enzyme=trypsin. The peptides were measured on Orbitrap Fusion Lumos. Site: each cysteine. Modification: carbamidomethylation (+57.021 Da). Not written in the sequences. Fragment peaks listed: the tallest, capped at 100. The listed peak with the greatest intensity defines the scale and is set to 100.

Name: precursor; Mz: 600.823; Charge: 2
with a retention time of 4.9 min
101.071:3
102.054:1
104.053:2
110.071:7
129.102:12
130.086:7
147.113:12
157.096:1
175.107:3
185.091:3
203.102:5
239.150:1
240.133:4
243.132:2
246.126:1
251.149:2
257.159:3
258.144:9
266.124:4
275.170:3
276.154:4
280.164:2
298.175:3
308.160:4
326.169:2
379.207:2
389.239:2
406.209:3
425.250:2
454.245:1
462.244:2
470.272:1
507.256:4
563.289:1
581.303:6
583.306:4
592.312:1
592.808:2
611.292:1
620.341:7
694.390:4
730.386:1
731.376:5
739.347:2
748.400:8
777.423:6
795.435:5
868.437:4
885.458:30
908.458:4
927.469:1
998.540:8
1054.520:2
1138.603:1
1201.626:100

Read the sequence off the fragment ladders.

The precursor is at m/z 600.823, its charge is 2+, and its neutral mass is 1199.631 Da.

y series read C-terminus first; origin at water plus a proton (19.018):
y1 147.113: +128.095 = K
y2 275.170: +128.057 = Q
y3 406.209: +131.039 = M
y4 507.256: +101.047 = T
y5 620.341: +113.085 = L/I
y6 748.400: +128.059 = Q
y7 885.458: +137.058 = H
y8 998.540: +113.082 = L/I
MH+ minus the last y ion: 202.10 = a mass that would fit T + T

Here is the b series, read from the N-terminus and starting from a proton (1.007):
b2 203.102: +202.095 = possibly A + M, or T + T
b? 581.303: +378.201 = residues not identified by this step
b? 694.390: +113.087 = L/I
b? 795.435: +101.045 = T
Gap from the last b ion to MH+ - H2O: 387.19 = residues not identified by this step

So far the sequence reads [202.095 Da]LHQLTMQK, with masses in place of the unread parts. L = Leu or Ile.

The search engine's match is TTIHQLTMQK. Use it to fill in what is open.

TT weighs 202.095, for the gap of 202.095.
The whole peptide comes to 1199.633 Da, against 1199.631 measured.

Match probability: 99%
Interpreted peaks:
imm(Q) 101.071
imm(M) 104.053
imm(H) 110.071
y1-18 129.102
y1-17 130.086
y1 147.113
a2 175.107
b2-18 185.091
b2 203.102
int(IH) 251.149
y2-18 257.159
y2-17 258.144
int(HQ) 266.124
y2 275.170
b3-18 298.175
int(IHQ) 379.207
y3 406.209
y4 507.256
b5-18 563.289
b5 581.303
p-17^2+ 592.312
p-17^2+ 13C 592.808
y5 620.341
b6 694.390
y6-18 730.386
y6-17 731.376
y6 748.400
b7-18 777.423
b7 795.435
y7-17 868.437
y7 885.458
b8-18 908.458
y8 998.540